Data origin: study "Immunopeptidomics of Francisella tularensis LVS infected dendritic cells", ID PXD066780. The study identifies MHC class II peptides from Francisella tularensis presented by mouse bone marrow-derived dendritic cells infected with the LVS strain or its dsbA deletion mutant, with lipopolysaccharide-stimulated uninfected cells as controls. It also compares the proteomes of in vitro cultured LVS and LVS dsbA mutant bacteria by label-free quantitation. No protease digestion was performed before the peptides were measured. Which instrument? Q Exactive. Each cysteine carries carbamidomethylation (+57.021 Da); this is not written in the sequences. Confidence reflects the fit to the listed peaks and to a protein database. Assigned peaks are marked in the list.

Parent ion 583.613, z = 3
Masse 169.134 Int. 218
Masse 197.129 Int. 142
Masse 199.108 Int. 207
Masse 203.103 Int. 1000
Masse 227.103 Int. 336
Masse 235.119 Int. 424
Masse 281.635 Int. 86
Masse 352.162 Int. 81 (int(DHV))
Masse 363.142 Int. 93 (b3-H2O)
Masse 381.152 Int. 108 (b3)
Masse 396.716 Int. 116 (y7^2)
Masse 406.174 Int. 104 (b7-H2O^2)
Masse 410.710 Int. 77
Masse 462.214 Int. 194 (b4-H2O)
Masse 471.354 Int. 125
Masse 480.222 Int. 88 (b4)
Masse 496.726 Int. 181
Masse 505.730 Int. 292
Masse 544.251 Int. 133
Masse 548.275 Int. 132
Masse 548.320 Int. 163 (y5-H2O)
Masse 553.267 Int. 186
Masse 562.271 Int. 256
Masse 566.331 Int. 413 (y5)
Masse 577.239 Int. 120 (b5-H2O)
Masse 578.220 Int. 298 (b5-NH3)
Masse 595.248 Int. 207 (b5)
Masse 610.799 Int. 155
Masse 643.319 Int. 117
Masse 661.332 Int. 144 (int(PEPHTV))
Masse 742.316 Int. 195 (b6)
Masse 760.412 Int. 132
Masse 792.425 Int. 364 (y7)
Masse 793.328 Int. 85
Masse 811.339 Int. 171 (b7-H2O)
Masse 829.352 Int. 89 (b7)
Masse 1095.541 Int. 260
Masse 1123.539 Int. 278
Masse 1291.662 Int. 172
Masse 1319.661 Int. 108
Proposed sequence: QDHVDFSQPEPHTVL
Probability correct: 0.99
Intensity explained: 37%
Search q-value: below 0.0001
From protein: Semaphorin-7A (Sema7a, Q9QUR8)
Position in protein: 61-75
Precursor neutral mass: 1747.817 Da